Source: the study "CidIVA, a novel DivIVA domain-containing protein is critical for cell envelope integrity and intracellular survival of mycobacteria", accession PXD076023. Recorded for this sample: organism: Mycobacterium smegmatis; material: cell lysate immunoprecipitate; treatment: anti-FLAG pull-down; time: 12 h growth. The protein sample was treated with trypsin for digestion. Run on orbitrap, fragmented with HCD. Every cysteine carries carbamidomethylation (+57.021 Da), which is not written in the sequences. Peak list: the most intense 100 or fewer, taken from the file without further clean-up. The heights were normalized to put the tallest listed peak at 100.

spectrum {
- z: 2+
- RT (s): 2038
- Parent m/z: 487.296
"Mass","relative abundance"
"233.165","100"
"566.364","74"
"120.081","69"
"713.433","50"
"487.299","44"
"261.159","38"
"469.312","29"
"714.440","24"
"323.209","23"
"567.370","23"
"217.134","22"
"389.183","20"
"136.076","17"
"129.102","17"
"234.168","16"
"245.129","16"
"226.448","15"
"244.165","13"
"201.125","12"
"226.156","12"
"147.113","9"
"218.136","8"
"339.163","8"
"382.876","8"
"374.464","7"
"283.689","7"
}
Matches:
1. FLFPPKPK (weak)
2. FIFPPKPK (weak)
The sequence fits with Ile and with Leu.
Neutral mass: 972.577 Da
Annotated peaks for the leading candidate:
mz,ion
233.165,a2
566.364,y5
120.081,immonium F
713.433,y6
487.299,p++
261.159,b2
469.312,y4
714.440,y6 13C
323.209,PPK internal
567.370,y5 13C
217.134,FP-CO internal
129.102,y1-H2O
234.168,a2 13C
245.129,FP internal
244.165,y2
226.156,y2-H2O
147.113,y1
218.136,FP-CO internal 13C
283.689,y5++